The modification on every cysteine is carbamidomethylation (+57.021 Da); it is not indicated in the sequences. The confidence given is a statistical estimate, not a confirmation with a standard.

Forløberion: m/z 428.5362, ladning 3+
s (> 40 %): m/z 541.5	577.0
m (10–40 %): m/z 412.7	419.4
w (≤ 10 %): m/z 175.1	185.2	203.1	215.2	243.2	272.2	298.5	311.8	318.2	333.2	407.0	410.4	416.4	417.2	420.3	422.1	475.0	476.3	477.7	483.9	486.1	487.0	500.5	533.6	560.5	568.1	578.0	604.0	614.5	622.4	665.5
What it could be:
  MADESKFEQAK, 99%
Mass error: +0.3 ppm; Explained intensity: 68%; Backbone bonds with an ion: 5 of 10; Protein match: UPF0337 protein SAV0840 (SAV0840, Q99VG5); Observed mass: 1282.587 Da; Order not shown by the fragments: S5-K6, F7-K11
Identified fragments: 622.4 y5 | 419.4 y7^2 | 483.9 y8^2 | 541.5 y9^2 | 577.0 y10^2 | 203.1 b2 | 175.1 a2

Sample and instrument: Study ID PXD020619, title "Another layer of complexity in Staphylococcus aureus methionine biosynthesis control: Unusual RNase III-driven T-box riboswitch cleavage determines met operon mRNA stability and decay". The sample derives from Staphylococcus aureus subsp. aureus str. Newman. Sample details: strain: Newman; material: cells; medium: chemically defined medium without methionine; treatment: methionine addition after methionine deprivation; dose: 10 mM methionine. Enzyme used for proteolysis: trypsin. Fragment m/z values are accurate only to about 0.5.